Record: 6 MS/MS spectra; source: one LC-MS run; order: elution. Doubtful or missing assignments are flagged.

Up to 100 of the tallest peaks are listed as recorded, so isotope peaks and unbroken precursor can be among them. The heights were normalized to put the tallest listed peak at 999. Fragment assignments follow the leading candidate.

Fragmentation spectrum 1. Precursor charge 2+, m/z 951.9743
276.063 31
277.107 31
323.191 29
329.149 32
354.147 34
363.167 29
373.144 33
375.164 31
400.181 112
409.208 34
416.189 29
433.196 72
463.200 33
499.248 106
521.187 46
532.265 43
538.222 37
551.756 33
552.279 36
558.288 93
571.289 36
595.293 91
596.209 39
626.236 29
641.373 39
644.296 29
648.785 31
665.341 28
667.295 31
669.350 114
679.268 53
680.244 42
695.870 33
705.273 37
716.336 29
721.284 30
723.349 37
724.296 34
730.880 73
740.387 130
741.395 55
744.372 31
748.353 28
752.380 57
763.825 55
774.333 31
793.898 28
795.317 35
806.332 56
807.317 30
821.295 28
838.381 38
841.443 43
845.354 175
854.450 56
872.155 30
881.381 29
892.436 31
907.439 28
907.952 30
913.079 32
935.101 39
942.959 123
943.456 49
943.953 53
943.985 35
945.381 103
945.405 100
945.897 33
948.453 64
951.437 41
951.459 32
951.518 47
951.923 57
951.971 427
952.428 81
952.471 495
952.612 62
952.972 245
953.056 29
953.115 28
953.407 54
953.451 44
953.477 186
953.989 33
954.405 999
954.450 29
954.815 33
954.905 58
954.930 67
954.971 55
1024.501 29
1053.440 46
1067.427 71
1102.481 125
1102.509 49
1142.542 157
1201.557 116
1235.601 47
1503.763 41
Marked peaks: 433.196 y4 | 532.265 y5 +V | 748.353 y7 +ES | 948.453 y9 +TV | 1503.763 y15 | 752.380 y15^2 | 400.181 b5 | 499.248 b6 +V | 669.350 b8 +GL | 740.387 b9 +A | 854.450 b10 +N | 665.341 y13-H2O^2 | 907.439 y19-H2O^2 | 907.952 y19-NH3^2 | 942.959 p-H2O^2 | 951.971 p^2 | 741.395 b9+i | 943.456 p-H2O^2+i | 943.953 p-H2O^2+2i | 952.471 p^2+i | 952.972 p^2+2i
Plausible peptides:
  AGGDVVGLANTTVESVNDGK, 0.75

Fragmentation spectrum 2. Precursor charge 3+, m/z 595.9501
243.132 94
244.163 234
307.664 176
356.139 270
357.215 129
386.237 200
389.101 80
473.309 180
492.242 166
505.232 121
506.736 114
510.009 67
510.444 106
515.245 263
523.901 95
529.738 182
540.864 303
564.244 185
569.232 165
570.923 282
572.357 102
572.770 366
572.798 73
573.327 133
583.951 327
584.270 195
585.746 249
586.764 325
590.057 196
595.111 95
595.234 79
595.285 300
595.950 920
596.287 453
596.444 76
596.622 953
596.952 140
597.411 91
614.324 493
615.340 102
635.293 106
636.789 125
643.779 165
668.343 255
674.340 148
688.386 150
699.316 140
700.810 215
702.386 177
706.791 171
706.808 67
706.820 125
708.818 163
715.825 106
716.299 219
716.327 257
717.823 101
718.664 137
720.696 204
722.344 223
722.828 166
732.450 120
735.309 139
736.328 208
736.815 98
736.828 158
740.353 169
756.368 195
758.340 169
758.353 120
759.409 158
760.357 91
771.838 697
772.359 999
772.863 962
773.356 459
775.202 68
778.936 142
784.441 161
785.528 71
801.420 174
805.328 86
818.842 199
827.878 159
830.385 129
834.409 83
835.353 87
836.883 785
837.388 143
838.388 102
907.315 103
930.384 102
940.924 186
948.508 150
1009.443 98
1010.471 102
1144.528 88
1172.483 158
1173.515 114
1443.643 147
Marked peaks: 244.163 y2 +PK | 386.237 y4 +AA | 614.324 y6 +PM | 307.664 y6^2 | 585.746 y10^2 | 715.825 y12^2 +FL | 772.359 y13^2 +L | 836.883 y14^2 +E | 243.132 b2 +LE | 1009.443 b8 | 760.357 y7-NH3 | 706.820 y12-H2O^2 | 827.878 y14-H2O^2 | 595.950 p^3 | 596.287 p^3+i | 596.622 p^3+2i | 596.952 p^3+3i | 772.863 y13^2+i | 837.388 y14^2+i
Plausible peptides:
  LELFLPEEYPMAAPK with a calcium ion in place of two protons (+37.947 Da); the site is not settled, 0.90

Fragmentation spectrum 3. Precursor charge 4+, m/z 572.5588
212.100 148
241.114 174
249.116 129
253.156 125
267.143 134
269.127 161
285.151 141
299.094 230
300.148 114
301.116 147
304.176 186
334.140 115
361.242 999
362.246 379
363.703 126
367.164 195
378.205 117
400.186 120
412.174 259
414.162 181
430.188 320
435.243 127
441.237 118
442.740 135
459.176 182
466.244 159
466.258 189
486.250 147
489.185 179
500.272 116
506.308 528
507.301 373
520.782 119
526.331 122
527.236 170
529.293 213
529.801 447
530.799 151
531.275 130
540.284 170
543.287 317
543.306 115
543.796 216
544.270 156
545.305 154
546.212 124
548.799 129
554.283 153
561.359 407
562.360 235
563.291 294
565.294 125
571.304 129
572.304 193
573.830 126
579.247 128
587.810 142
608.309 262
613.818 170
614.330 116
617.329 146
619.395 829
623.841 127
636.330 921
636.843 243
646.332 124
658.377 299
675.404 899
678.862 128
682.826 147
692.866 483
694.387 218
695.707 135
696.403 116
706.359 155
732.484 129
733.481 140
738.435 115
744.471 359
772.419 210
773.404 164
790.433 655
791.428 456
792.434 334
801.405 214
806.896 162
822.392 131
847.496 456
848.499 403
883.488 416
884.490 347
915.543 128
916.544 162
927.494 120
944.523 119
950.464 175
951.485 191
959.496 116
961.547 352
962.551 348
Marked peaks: 361.242 y3 +ITK | 561.359 y5 +SI | 675.404 y6 +N | 790.433 y7 +D | 543.306 b9^2 | 636.330 b11^2 +EG | 692.866 b12^2 +L | 658.377 y6-NH3 | 772.419 y7-H2O | 773.404 y7-NH3 | 304.176 b3-H2O | 334.140 int. FEG | 362.246 y3+i | 562.360 y5+i
Plausible peptides:
  AIHKPFPFFEGLLDNSIITK, 0.90

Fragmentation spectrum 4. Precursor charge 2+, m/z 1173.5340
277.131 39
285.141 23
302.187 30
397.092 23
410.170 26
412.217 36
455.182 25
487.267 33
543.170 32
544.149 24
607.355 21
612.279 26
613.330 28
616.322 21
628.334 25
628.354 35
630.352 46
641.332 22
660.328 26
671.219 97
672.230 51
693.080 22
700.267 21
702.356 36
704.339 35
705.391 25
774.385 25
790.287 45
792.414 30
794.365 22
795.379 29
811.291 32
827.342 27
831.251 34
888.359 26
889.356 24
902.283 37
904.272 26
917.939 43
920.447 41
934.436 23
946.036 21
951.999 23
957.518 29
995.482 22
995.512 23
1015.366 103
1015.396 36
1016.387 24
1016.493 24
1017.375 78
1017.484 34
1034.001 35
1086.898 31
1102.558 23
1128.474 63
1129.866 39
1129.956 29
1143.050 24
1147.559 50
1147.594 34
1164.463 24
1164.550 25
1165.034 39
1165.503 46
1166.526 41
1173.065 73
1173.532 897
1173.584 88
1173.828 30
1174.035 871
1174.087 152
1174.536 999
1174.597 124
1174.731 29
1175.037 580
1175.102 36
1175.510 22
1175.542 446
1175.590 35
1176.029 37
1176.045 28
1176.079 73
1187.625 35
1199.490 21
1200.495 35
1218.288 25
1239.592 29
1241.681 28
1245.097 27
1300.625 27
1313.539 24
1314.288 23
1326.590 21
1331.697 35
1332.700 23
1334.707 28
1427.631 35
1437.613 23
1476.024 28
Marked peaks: 920.447 y9 | 1147.559 y11 +NL | 1331.697 y13 +LA | 543.170 b4 | 671.219 b5 +Q | 831.251 b6 +C(cam) | 902.283 b7 +A | 1015.366 b8 +L | 1128.474 b9 +L | 1199.490 b10 +A | 1313.539 b11 +N | 412.217 y4-NH3 | 1016.493 y10-NH3 | 1164.550 p-H2O^2 | 1165.034 p-NH3^2 | 1173.532 p^2 | 1174.035 p^2+i | 1174.536 p^2+2i | 1175.037 p^2+3i | 1332.700 y13+i
Plausible peptides:
  C(pyrocam)HDFQC(cam)ALLANLFASEGQPGK, 0.35

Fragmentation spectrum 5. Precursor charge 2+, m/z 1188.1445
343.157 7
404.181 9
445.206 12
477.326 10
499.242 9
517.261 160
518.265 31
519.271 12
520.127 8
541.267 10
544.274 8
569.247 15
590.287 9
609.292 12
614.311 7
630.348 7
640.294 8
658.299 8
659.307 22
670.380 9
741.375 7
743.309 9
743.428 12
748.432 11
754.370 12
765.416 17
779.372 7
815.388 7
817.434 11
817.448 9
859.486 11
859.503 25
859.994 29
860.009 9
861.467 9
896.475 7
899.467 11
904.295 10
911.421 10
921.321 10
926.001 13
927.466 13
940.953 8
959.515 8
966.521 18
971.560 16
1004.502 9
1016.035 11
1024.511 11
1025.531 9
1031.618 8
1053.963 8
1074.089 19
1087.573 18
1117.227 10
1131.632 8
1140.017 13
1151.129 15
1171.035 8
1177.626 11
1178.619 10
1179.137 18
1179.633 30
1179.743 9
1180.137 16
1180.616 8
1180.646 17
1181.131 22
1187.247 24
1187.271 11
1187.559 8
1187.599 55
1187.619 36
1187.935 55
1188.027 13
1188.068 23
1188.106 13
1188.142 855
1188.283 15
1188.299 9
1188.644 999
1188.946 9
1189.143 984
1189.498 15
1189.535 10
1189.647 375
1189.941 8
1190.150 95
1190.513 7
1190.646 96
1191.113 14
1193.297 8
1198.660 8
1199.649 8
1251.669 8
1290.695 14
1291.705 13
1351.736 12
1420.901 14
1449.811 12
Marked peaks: 517.261 y5 | 630.348 y6 +I | 743.428 y7 +L | 1198.660 y11 | 859.503 y16^2 | 1074.089 y20^2 | 658.299 b6 | 927.466 b9 +GVI | 1177.626 b11 +HL | 1290.695 b12 +I | 499.242 y5-H2O | 1016.035 y19-NH3^2 | 640.294 b6-H2O | 1179.137 p-H2O^2 | 1179.633 p-NH3^2 | 1188.142 p^2 | 518.265 y5+i | 519.271 y5+2i | 860.009 y16^2+i | 1178.619 b11+i | 1180.137 p-NH3^2+i | 1180.646 p-NH3^2+2i | 1188.644 p^2+i | 1189.143 p^2+2i | 1189.647 p^2+3i | 1291.705 b12+i
Plausible peptides:
  DIVTNN(deam)GVIHLIDQVLIPDSAK, 0.35

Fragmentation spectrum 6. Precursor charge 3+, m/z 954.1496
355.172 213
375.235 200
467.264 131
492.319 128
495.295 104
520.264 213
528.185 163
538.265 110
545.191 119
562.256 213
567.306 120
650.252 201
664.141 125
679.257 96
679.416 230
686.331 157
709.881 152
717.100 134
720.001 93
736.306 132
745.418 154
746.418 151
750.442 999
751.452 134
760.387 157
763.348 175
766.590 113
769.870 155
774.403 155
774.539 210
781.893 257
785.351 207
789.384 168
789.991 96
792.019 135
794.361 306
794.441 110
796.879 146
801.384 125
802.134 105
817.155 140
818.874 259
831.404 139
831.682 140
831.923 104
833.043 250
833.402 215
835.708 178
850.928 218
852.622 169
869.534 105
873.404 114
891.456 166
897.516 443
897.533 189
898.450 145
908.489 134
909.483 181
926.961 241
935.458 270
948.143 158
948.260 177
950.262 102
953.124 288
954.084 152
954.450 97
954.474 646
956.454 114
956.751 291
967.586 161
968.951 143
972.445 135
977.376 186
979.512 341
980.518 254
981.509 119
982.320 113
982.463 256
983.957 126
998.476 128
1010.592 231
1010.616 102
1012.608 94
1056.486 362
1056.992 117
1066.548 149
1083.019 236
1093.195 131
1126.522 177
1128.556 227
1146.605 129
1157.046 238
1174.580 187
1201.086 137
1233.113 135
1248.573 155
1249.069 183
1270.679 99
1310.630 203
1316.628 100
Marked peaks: 375.235 y3 +LSR | 745.418 y6 +EQL | 908.489 y7 +Y | 979.512 y8 +A | 1066.548 y9 +S | 796.879 y14^2 | 982.463 y17^2 +LEE | 1233.113 y22^2 | 495.295 b6 | 679.416 b8 +LA | 750.442 b9 +A | 897.516 b10 +F | 1010.592 b11 +L | 891.456 y7-NH3 | 1174.580 y21-H2O^2 | 948.143 p-H2O^3 | 751.452 b9+i | 980.518 y8+i
Plausible peptides:
  PGGLAVLAAFLEEGPEENSAYEQLLSR, 0.90

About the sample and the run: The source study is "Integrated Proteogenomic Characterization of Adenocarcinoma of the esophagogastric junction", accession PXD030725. The analysed material came from Homo sapiens. The sample: material: esophagogastric junction tissue. The digest was prepared with trypsin. Measured on autoflex.